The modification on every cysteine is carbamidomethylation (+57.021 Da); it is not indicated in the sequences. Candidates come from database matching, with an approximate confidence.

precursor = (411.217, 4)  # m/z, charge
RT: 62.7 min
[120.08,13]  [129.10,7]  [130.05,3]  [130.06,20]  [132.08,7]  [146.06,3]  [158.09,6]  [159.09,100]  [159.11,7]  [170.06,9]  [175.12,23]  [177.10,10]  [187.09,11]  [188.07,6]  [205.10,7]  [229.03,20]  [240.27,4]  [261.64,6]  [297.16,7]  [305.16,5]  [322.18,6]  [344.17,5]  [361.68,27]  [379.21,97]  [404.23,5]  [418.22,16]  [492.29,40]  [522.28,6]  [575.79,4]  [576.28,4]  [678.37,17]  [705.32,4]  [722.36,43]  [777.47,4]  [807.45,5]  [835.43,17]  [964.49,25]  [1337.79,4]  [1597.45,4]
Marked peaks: 159.09 -> W immonium, 379.21 -> y3, 722.36 -> b7, 492.29 -> y4, 361.68 -> b7^2, 964.49 -> b9, 175.12 -> y1, 678.37 -> y5, 835.43 -> b8, 418.22 -> b8^2, 120.08 -> F immonium, 177.10 -> int. GF-28, 297.16 -> b6^2, 205.10 -> int. GF, 158.09 -> y1-17, 522.28 -> b5, 261.64 -> b5^2, 322.18 -> y2, 807.45 -> a8, 305.16 -> y2-17, 705.32 -> b7-17, 576.28 -> b6-17, 575.79 -> b10^2
Ranking: {"KGHQAAEIEWLGFR": "99%"}
Modifications: none
Chemical formula: C75H112N22O20
Bond coverage: 9 of 13
Protein match: Ermin (ERMN, Q8TAM6)
Position in protein: 150-163
Taxon: Homo sapiens
Neutral mass: 1640.839 Da
Order not fixed by the main ion series: K1-A5

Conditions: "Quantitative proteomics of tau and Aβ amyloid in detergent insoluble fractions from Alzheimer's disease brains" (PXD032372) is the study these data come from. Organism(s): Homo sapiens. Recorded for this sample: material: frontal cortex; clinical group: Alzheimer's disease. The enzyme used for digestion was Lys-N. Mass spectrometer: Orbitrap Eclipse. Fragmentation method: HCD.